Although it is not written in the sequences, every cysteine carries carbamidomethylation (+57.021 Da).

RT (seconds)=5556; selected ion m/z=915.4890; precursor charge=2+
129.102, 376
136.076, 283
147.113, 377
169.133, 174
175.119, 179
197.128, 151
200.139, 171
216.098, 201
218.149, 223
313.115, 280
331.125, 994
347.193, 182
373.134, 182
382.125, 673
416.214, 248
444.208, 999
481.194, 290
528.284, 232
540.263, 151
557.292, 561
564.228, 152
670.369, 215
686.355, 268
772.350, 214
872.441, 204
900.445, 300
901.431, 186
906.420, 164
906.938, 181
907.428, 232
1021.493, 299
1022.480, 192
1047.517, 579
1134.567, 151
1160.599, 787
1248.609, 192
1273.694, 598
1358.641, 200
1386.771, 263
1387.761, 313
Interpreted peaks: y1-H2O 129.10; imm. Y 136.08; y1 147.11; y2-H2O 200.14; internal-TN 216.10; y2 218.15; b3-H2O 313.12; b3 331.13; a4 416.21; b4 444.21; y4 528.28; b5-NH3 540.26; b5 557.29; b6 670.37; y6 772.35; y7 900.45; y8 1047.52; y9 1160.60; y10 1273.69; y11 1386.77
Suggested sequence: DTNLLILFKEDYFAK
Reliability: 99%
Modifications: none | Monoisotopic mass: 1828.9611 Da | Matched intensity: 64% | Backbone bonds with an ion: 10 of 14 | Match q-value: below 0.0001

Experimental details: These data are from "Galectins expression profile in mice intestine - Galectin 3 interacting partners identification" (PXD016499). Taxonomy: Mus musculus. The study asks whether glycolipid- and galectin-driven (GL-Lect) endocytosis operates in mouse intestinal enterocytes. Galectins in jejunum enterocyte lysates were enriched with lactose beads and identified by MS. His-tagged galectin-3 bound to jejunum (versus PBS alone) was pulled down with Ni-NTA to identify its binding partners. The sample: strain: C57BL/6; material: jejunum enterocytes. Proteolytic enzyme: trypsin. Note that fragmentation was by HCD.